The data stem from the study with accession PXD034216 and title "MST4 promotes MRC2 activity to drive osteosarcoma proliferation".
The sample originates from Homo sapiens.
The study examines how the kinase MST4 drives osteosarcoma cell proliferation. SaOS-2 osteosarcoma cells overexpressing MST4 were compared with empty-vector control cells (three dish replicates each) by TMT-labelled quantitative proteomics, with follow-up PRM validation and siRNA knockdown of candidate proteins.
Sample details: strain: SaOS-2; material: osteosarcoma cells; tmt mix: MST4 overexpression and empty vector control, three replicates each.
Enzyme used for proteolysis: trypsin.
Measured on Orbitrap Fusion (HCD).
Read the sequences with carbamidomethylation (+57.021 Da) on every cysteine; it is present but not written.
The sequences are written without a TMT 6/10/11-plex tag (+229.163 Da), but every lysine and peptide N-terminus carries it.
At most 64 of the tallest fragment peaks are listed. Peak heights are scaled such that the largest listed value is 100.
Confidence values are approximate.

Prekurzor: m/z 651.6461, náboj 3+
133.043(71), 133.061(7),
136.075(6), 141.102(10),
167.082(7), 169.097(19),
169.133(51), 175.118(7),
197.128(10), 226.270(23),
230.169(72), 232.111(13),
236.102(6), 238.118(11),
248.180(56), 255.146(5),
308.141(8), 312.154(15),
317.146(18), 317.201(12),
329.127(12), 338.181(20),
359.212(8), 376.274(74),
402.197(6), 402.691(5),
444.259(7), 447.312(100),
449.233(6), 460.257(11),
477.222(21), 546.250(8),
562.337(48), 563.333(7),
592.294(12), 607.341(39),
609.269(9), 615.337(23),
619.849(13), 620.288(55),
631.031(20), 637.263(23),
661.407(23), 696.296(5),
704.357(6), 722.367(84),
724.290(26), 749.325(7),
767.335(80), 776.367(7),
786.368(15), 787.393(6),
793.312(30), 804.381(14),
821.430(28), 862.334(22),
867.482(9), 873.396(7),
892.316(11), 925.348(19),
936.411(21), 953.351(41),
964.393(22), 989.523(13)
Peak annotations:
  447.312 y2
  376.274 y1
  230.169 whole tag
  133.043 imm C(cam)
  620.288 b3
  562.337 y3
  821.430 y5
  661.407 y4
  964.393 b6
  936.411 a6
  786.368 b5-18
  804.381 b5
  989.523 y7
  329.127 internal CPA
  592.294 a3
  460.257 b2
  359.212 b1
What it could be:
* ETCPSCPACVDAK 99%
Chemical formula: C74[13C]8H135N19[15N]2O27S3
Monoisotopic mass: 1951.9208 Da
Intensity explained: 41%
From protein: Rho GTPase-activating protein 35 (ARHGAP35, Q9NRY4)
Stretches of unproven order: P4-S5, P7-A8